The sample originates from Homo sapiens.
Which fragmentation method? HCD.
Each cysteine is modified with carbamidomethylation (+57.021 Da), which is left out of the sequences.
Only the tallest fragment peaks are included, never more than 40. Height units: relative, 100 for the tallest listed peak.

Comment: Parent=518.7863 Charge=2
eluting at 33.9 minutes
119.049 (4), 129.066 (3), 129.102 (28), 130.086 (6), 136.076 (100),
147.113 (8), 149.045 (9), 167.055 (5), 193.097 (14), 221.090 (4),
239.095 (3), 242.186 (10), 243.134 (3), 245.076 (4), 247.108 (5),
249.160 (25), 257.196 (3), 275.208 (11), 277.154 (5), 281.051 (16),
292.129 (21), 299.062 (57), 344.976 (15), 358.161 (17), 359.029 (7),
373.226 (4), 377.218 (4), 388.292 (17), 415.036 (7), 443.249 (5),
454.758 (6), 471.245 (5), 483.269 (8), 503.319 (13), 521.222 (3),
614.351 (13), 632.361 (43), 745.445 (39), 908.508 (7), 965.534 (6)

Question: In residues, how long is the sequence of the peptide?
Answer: It contains 9 residues.

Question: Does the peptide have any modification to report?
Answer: No reportable modification.

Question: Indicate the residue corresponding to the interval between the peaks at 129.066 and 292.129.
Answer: Gap: 163.063 | Match: tyrosine (Y) | Residue mass: 163.063

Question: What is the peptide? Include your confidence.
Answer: AGYIEDLKK
Conf.: very high

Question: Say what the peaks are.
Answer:
imm. Y: 136.076
y5: 632.361
y6: 745.445
y1-H2O: 129.102
internal YI-CO: 249.160
b3: 292.129
internal IED: 358.161
y3: 388.292
internal GY-CO: 193.097
y5-H2O: 614.351
y4: 503.319
y2: 275.208
internal LK: 242.186
y1: 147.113
y8++: 483.269
y7: 908.508
y8: 965.534
y1-NH3: 130.086
y7++: 454.758
internal IEDL: 471.245
internal YI: 277.154
y6++: 373.226
internal ED: 245.076
internal GY: 221.090
b2: 129.066
y2-H2O: 257.196
internal IE: 243.134
internal YIED: 521.222

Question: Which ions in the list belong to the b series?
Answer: b2 and b3.

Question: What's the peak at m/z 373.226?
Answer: m/z 373.226 is due to y6++, that is, the last 6 residues (IEDLKK), charge 2+.

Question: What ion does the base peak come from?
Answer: m/z 136.076 is labelled imm. Y, which refers to the immonium ion of tyrosine.